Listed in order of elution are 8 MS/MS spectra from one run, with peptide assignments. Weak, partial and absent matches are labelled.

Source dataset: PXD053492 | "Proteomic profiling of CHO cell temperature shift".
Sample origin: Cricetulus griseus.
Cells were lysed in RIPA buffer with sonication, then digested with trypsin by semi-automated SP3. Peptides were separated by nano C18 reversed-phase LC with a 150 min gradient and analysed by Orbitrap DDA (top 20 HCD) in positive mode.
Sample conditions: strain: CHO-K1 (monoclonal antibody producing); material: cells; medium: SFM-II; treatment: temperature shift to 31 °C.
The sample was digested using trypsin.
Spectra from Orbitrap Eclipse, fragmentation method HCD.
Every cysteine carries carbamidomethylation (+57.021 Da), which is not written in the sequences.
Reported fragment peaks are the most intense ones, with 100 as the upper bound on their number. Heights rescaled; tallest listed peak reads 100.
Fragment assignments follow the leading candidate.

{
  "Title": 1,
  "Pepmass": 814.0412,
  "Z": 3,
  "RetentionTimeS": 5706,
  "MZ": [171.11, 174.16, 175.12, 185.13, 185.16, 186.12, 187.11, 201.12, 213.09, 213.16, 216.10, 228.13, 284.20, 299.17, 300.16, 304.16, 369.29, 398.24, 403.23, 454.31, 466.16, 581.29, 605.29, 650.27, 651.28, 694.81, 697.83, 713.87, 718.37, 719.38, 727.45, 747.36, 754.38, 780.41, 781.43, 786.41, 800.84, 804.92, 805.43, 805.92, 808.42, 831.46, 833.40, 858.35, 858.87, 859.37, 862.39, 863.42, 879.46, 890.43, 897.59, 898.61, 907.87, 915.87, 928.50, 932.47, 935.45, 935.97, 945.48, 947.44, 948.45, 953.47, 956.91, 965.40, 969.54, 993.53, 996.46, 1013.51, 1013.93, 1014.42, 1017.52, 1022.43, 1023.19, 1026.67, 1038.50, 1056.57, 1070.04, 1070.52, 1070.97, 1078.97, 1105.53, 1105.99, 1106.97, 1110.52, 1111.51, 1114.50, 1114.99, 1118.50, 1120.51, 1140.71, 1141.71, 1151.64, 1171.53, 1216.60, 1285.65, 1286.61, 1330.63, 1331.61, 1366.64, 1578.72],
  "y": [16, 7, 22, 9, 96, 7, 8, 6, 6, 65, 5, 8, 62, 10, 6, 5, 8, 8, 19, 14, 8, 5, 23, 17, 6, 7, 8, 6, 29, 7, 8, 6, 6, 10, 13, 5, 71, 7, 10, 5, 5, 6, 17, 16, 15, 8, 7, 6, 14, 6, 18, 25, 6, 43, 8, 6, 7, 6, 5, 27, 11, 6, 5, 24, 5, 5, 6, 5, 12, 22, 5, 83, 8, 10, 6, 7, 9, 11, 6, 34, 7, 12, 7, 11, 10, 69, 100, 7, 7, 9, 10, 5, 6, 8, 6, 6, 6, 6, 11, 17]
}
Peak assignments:
ion	m/z
y1	175.12
IA internal	185.13
a2	185.16
IS internal	201.12
DP internal	213.09
b2	213.16
IN internal	228.13
b3	284.20
AIN internal	299.17
y2	304.16
AINV internal	398.24
y3	403.23
y5	605.29
y6	718.37
y14²⁺	800.84
y7	833.40
y15²⁺	858.35
y16²⁺	915.87
y8	947.44
y17-NH3²⁺	956.91
y17²⁺	965.40
y18-NH3²⁺	1013.93
y18-NH3²⁺ M+1	1014.42
y18²⁺	1022.43
y19²⁺	1078.97
y20-NH3²⁺	1105.99
y9	1110.52
y20²⁺	1114.50
b12	1216.60
b13	1330.63
y12	1366.64
Peptide call: VIAINVDDPDAANYNDISDVER and a sodium ion in place of a proton (+21.982 Da), position not fixed by the fragments
Probability: 90%

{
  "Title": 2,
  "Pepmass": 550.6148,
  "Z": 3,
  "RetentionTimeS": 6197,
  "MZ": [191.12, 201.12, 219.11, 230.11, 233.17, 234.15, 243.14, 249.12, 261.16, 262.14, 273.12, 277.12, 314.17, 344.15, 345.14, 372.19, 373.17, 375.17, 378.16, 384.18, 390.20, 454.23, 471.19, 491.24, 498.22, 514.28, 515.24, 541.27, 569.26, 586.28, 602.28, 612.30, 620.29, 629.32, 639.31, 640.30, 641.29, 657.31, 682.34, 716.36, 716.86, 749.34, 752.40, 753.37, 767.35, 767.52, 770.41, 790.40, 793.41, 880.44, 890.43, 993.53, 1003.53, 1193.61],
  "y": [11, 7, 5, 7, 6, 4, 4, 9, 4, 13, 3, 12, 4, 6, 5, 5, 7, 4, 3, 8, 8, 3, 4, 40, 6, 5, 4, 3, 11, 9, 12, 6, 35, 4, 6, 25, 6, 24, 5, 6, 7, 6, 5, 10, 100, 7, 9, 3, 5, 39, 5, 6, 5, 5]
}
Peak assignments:
ion	m/z
SL internal	201.12
TQ internal	230.11
IF-CO internal	233.17
LE internal	243.14
FE-CO internal	249.12
IF internal	261.16
y2	262.14
ANS internal	273.12
FE internal	277.12
b4	344.15
TQD internal	345.14
y3-H2O	372.19
y3-NH3	373.17
y6-H2O²⁺	375.17
FET internal	378.16
y6²⁺	384.18
y3	390.20
y4	491.24
b6-NH3	569.26
b6	586.28
y5-H2O	602.28
y5	620.29
a7	629.32
b7-H2O	639.31
b7-NH3	640.30
b7	657.31
y6-H2O	749.34
b8-H2O	752.40
b8-NH3	753.37
y6	767.35
b8	770.41
y7	880.44
y8	993.53
y10	1193.61
Peptide call: AANSLEALIFETQDK
Probability: 75%

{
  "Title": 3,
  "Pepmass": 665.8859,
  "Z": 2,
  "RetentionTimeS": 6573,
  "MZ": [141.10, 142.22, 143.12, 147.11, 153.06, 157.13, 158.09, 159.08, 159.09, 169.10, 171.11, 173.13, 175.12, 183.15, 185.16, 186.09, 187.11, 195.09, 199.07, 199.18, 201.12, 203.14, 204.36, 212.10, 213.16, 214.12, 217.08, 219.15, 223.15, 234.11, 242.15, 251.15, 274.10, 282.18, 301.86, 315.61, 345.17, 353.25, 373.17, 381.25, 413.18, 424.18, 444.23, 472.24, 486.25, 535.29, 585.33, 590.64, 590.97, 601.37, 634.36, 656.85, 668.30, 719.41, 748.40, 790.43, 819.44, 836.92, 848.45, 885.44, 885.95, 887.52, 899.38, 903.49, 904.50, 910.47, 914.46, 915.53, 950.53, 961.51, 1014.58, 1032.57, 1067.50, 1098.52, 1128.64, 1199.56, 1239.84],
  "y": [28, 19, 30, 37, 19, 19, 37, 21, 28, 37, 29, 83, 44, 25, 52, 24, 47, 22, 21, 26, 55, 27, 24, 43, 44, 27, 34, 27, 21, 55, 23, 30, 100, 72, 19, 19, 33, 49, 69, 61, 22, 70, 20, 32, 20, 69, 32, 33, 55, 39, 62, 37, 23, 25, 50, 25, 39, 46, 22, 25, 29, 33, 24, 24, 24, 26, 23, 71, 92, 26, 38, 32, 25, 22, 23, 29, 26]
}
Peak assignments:
ion	m/z
a2	141.10
b2	169.10
y2	203.14
b3	282.18
a4	353.25
b4	381.25
b8	719.41
b10	915.53
y10	950.53
y11-NH3	1032.57
b12	1128.64
Peptide call: APLVPPGSPVVNAL
Probability: 99%
Calculated mass: 1329.7656 Da
Backbone bonds with an ion: 6 of 13
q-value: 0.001
Specificity: one end was not made by the enzyme

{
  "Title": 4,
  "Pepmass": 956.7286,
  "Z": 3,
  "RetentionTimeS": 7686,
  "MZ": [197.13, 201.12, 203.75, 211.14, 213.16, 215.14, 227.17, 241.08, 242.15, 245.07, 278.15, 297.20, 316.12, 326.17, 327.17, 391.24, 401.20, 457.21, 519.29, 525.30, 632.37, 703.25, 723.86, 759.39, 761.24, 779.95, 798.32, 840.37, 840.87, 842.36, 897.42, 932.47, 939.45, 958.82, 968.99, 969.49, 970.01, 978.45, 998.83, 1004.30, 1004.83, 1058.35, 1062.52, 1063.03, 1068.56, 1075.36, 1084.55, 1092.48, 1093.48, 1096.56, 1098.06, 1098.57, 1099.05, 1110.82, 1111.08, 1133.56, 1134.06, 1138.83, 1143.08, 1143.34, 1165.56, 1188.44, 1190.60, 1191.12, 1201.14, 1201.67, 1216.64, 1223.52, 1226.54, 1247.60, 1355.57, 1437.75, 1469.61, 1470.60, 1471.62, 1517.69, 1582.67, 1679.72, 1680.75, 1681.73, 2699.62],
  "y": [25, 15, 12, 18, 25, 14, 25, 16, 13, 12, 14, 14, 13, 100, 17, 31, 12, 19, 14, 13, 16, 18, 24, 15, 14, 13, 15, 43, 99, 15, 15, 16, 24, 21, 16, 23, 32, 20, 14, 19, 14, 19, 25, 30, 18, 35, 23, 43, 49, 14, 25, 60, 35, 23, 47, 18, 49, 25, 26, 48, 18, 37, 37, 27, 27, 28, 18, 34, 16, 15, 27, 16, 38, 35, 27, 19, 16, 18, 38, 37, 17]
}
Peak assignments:
ion	m/z
b2-H2O	241.08
y2	278.15
y3	391.24
y4	519.29
y5	632.37
b6	761.24
y14²⁺	840.37
y14²⁺ M+1	840.87
b9-NH3	1058.35
b9	1075.36
y9	1092.48
y9 M+1	1093.48
b10	1188.44
y10	1223.52
y13	1582.67
y14	1679.72
Peptide call: EEEDEEDQALPLDMMDDDDLQLMK isolated at M+1
Probability: 90%
Calculated mass: 2866.1718 Da
Backbone bonds with an ion: 10 of 23
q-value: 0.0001

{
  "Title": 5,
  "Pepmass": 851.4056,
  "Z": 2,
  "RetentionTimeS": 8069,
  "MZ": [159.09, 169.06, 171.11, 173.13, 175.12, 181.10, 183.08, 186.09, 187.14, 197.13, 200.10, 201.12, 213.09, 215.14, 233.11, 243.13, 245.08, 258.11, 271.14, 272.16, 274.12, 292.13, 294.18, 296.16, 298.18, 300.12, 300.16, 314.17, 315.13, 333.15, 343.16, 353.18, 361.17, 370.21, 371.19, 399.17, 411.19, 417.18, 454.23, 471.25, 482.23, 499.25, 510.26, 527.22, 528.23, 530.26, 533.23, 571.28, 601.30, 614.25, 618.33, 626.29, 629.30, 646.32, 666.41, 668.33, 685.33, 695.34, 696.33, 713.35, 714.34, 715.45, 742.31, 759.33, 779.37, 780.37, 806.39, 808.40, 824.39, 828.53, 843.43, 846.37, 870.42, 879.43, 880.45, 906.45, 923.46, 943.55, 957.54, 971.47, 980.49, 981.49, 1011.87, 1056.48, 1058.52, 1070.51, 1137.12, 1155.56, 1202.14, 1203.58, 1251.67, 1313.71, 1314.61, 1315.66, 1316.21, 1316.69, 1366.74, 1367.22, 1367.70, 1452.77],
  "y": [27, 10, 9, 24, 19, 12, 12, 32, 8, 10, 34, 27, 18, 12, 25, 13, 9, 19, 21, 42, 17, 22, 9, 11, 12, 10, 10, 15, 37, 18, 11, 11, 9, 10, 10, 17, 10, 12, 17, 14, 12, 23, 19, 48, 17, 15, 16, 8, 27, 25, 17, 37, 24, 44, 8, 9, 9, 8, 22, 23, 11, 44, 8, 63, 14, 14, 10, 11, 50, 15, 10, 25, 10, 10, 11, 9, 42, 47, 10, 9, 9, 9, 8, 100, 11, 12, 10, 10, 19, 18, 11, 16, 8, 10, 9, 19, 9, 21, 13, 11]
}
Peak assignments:
ion	m/z
immonium W	159.09
b2-NH3	169.06
b2	186.09
y2	233.11
ELA-H2O internal	296.16
PLS internal	298.18
SPD internal	300.12
ELA internal	314.17
b3	315.13
y3-H2O	343.16
QEL-H2O internal	353.18
y3	361.17
QEL internal	371.19
PDW internal	399.17
b4-NH3	411.19
a5	471.25
b5-NH3	482.23
b5	499.25
PLSPD internal	510.26
a6	618.33
PDWQV internal	626.29
b6-NH3	629.30
b6	646.32
PLSPDW internal	696.33
y6-NH3	742.31
y6	759.33
y7	846.37
y9	1056.48
b11	1155.56
y10	1203.58
Peptide call: GQELAFPLSPDWQVD
Probability: 99%
Calculated mass: 1700.8046 Da
Backbone bonds with an ion: 9 of 14
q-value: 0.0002
Specificity: one end was not made by the enzyme

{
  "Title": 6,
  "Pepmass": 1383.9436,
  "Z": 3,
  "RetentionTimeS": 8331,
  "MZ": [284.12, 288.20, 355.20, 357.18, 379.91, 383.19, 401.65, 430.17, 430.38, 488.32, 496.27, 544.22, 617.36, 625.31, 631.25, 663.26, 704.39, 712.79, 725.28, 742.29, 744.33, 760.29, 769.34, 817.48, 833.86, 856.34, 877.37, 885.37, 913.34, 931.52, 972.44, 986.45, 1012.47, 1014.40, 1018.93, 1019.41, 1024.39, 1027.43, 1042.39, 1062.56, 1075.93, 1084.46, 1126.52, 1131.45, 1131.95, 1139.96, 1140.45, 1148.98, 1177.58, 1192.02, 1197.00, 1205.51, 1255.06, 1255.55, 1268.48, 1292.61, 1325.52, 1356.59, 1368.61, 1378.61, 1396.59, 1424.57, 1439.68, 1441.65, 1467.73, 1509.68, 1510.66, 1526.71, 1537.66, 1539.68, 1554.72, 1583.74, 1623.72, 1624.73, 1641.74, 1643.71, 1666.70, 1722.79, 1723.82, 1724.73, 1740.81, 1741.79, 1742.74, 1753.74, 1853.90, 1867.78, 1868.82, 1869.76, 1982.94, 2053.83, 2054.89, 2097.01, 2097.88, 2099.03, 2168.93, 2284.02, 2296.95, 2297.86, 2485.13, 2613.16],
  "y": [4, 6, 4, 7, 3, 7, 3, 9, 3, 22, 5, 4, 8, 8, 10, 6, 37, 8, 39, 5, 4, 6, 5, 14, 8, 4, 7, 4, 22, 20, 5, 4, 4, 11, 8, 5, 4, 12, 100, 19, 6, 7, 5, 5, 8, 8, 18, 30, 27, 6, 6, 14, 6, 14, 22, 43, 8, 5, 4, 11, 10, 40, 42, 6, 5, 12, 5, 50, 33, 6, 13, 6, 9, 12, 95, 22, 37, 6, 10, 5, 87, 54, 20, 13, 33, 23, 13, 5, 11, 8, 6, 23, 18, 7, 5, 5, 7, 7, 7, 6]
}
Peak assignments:
ion	m/z
PEG internal	284.12
y2	288.20
NEI internal	357.18
PEGV internal	383.19
WNE internal	430.17
y4	488.32
NWNE internal	544.22
y5	617.36
b13²⁺	663.26
y6	704.39
b14²⁺	712.79
b7	725.28
b15²⁺	769.34
y7	817.48
b16²⁺	833.86
b17²⁺	877.37
b9	913.34
y8	931.52
a10	1014.40
b19-NH3²⁺	1018.93
b10-H2O	1024.39
b19²⁺	1027.43
b10	1042.39
y9	1062.56
b20-NH3²⁺	1075.93
b20²⁺	1084.46
b21-H2O²⁺	1139.96
b21-NH3²⁺	1140.45
b21²⁺	1148.98
y10	1177.58
b22-NH3²⁺	1197.00
b22²⁺	1205.51
b23²⁺	1255.06
b12	1268.48
y11	1292.61
b13	1325.52
b14	1424.57
y12	1439.68
y13-NH3	1509.68
y13	1526.71
b15	1537.66
y27²⁺	1554.72
y14-H2O	1623.72
y14-NH3	1624.73
y14	1641.74
b16	1666.70
y15-H2O	1722.79
y15	1740.81
b17	1753.74
y16	1853.90
b18	1867.78
y17	1982.94
b19	2053.83
y18	2097.01
b21	2296.95
y22	2613.16
Peptide call: SRDN[-17.0265]GPDGMEPEGVIESNWNEIVDSFDDMNLSESLLR
Probability: 65%

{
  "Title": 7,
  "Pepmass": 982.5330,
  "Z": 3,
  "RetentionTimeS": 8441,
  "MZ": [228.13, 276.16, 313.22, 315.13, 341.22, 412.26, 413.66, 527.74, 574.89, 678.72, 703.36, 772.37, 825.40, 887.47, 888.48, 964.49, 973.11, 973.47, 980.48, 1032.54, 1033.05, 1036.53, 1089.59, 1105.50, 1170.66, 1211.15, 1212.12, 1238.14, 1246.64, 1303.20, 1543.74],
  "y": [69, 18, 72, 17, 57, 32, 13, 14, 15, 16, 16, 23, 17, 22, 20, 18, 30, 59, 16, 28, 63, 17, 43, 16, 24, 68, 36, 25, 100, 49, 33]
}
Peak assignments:
ion	m/z
b3	228.13
y2	276.16
a4	313.22
NEA internal	315.13
b4	341.22
IAIN internal	412.26
y6	703.36
y8	887.47
y20²⁺	1032.54
y20²⁺ M+1	1033.05
y11	1170.66
y23²⁺	1211.15
y24-NH3²⁺	1238.14
y24²⁺	1246.64
y25²⁺	1303.20
Peptide call: IGGILAN[+0.9840]ELSVDEAALHAAVIAINEAIEK
Probability: 35%

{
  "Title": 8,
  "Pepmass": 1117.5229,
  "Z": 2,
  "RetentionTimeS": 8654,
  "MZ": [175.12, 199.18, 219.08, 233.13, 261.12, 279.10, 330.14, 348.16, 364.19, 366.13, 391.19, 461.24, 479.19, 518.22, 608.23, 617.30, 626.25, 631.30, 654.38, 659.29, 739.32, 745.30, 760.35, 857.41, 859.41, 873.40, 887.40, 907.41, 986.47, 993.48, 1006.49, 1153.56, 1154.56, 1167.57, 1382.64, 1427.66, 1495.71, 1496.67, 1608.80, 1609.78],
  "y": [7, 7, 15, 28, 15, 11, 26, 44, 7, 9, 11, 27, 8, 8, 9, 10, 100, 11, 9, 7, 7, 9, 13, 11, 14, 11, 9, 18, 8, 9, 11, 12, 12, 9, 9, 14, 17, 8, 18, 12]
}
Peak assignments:
ion	m/z
y2	279.10
PYS-H2O internal	330.14
PYS internal	348.16
y3	366.13
IPYS internal	461.24
PYSM internal	479.19
y5-H2O	608.23
b6	617.30
y5	626.25
y6	739.32
b8	859.41
b9	1006.49
b10	1153.56
b10 M+1	1154.56
b13	1495.71
b14	1608.80
Peptide call: VPEGAYLEFFIDNIPYSME
Probability: 90%
Calculated mass: 2233.0289 Da
Backbone bonds with an ion: 8 of 18
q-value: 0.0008
Specificity: one end was not made by the enzyme